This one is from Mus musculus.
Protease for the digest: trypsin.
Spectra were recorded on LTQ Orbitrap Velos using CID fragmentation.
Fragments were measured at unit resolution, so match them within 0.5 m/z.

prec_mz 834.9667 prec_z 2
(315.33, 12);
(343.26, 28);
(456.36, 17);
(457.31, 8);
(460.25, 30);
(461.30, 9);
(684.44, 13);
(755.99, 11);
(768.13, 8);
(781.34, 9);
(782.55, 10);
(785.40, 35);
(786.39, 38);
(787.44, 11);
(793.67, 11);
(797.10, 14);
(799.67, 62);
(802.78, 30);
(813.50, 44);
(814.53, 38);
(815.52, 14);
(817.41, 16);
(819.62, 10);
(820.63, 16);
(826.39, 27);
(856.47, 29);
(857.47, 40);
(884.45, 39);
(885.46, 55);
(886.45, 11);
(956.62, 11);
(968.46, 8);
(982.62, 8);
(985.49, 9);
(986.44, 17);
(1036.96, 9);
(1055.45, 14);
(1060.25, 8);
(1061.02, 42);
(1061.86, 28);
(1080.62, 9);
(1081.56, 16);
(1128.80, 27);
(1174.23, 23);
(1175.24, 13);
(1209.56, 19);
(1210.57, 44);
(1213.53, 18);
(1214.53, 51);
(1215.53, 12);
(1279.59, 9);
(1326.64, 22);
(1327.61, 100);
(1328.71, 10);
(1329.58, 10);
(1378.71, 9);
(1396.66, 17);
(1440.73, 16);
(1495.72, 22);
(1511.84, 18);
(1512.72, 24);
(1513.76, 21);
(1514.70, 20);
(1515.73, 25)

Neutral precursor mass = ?
1667.919 Da, found by subtracting 1.00728 from the m/z and multiplying the difference by 2.

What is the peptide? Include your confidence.
[+229.1629]-ILC[+125.0477]EAPVESVVR
Est. probability: 99%

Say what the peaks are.
813.50 → b4
884.45 → b5
785.40 → y7
460.25 → y4
856.47 → y8
343.26 → b1
1326.64 → y11
1209.56 → b8
1213.53 → y10
456.36 → b2
684.44 → b3
315.33 → a1
1080.62 → b7
461.30 → y4 iso1
985.49 → y9
968.46 → y9-NH3

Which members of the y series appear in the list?
y4, y7, y8, y9, y10 and y11.